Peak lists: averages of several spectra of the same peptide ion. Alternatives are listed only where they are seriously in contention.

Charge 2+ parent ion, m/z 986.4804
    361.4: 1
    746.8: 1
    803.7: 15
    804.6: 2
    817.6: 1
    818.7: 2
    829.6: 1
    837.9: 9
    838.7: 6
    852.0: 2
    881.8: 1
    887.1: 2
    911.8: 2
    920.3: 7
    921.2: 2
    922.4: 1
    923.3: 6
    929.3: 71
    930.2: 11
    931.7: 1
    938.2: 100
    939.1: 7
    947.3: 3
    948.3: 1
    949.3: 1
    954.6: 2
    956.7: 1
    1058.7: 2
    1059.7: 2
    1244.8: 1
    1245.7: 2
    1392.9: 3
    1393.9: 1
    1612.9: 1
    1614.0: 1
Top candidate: ISS(ph)NVFGEKLNNLDVSR (prob. 55%); or IS(ph)SNVFGEKLNNLDVSR (prob. 30%)
Localization is not certain.
Annotated peaks under the best match: y3 361.4, y15-H3PO4^2 837.9, y9 1058.7, b15-H3PO4 1612.9, b15-H3PO4 isotope 1614.0

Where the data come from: Species sampled: Plasmodium falciparum. Spectra were acquired by CID fragmentation. Expect fragment mass errors of up to 0.5 m/z.